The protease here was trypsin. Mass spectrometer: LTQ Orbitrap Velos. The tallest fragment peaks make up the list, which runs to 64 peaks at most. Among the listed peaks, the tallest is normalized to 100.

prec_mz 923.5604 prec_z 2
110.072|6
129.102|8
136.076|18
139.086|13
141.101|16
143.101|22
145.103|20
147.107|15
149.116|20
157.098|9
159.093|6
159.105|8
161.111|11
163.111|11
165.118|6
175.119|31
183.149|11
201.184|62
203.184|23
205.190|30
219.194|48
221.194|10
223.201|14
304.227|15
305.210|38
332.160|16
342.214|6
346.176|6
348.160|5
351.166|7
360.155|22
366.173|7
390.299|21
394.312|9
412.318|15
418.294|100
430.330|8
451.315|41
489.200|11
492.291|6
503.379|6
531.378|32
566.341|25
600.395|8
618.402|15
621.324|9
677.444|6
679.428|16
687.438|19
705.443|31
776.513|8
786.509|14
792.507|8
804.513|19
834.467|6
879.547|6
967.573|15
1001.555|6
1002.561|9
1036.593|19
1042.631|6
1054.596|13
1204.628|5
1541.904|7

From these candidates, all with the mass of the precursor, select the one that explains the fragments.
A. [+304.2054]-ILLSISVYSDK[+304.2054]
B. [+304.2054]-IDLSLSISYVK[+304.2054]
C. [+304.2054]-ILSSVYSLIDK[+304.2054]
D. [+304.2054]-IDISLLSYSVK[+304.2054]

C fits best. Matched b and y ions: 4 for A, 2 for B, 12 for C and 2 for D.

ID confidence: 99%
Labelled peaks: imm(Y) at 136.076 | cleaved tag at 305.210 | a1 at 390.299 | b1 at 418.294 | y1 at 451.315 | a2 at 503.379 | b2 at 531.378 | y2 at 566.341 | b3-H2O at 600.395 | b3 at 618.402 | a4 at 677.444 | y3 at 679.428 | b4-H2O at 687.438 | b4 at 705.443 | a5 at 776.513 | b5-H2O at 786.509 | y4 at 792.507 | b5 at 804.513 | y5 at 879.547 | b6 at 967.573 | b7-H2O at 1036.593 | b7 at 1054.596